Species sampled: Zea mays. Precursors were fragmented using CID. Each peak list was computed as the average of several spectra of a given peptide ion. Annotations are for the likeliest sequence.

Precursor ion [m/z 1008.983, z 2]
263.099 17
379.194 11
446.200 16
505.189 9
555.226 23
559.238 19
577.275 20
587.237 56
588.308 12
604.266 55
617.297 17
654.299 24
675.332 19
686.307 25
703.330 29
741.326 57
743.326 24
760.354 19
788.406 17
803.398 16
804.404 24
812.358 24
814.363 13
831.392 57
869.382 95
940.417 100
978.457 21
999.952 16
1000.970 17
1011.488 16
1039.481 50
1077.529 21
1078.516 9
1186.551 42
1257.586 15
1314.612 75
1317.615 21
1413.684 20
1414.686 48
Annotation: 555.226 is y4, 654.299 is y5 +V, 741.326 is y6 +S, 812.358 is y7 +A, 869.382 is y8 +G, 940.417 is y9 +A, 1039.481 is y10 +V, 1186.551 is y11 +F, 1257.586 is y12 +A, 1314.612 is y13 +G, 1413.684 is y14 +V, 263.099 is b2 +DF, 604.266 is b6, 703.330 is b7 +V, 760.354 is b8 +G, 831.392 is b9 +A, 978.457 is b10 +F, 1077.529 is b11 +V, 587.237 is b6-NH3, 686.307 is b7-NH3, 743.326 is b8-NH3, 814.363 is b9-NH3, 675.332 is a7, 803.398 is a9, 999.952 is p-H2O^2, 1078.516 is b11+i
Call: DFVNGAVGAFVAGASVC[Carbamidomethyl]GYR
ID confidence: 99%
PTMs: carbamidomethylation on C17
Molecular formula: C89H133N25O27S
Theoretical neutral mass: 2015.9523 Da
Share of listed intensity explained: 79%